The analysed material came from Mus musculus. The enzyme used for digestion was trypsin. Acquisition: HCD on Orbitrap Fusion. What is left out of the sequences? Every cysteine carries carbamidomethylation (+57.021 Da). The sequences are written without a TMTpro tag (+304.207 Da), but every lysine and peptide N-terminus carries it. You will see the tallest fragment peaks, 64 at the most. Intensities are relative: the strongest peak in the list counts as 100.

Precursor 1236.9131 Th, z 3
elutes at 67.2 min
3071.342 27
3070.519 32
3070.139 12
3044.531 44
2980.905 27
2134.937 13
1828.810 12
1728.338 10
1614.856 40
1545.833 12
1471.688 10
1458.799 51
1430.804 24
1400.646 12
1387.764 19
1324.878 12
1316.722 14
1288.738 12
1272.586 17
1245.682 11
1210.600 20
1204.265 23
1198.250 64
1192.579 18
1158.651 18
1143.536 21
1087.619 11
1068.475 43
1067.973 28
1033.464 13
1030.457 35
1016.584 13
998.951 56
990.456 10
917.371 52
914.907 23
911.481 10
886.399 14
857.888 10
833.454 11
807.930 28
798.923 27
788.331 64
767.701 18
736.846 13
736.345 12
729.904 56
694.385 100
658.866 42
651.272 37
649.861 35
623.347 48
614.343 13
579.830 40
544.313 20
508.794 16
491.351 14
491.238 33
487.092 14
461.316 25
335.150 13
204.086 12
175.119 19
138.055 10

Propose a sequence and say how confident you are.
  RPAASSAAAASAAASS(ph)PAGGGGEAQELLEHCGVCR (very high, 99%)

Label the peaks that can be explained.
b13++ 694.385; y6+ 788.331; b14++ 729.904; y19++ 998.951; y7+ 917.371; b14+ 1458.799; b11++ 623.347; b12++ 658.866; b16-H3PO4+ 1614.856; b10++ 579.830; y5+ 651.272; y8+ 1030.457; b12-H2O++ 649.861; y4+ 491.238; b16-H3PO4++ 807.930; b1+ 461.316; a14+ 1430.804; y17++ 914.907; y9+ 1143.536; b9++ 544.313; y1+ 175.119; b13+ 1387.764; b10+ 1158.651; y10+ 1272.586; b8++ 508.794; y16++ 886.399; b12+ 1316.722; b11-H2O++ 614.343; y2+ 335.150; b8+ 1016.584; y20-H3PO4++ 1033.464; y12++ 13C 736.846; y11+ 1400.646; b15+ 1545.833; y12++ 736.345; a12+ 1288.738; y17+ 1828.810; b9+ 1087.619; b11+ 1245.682; y15++ 857.888; y12+ 1471.688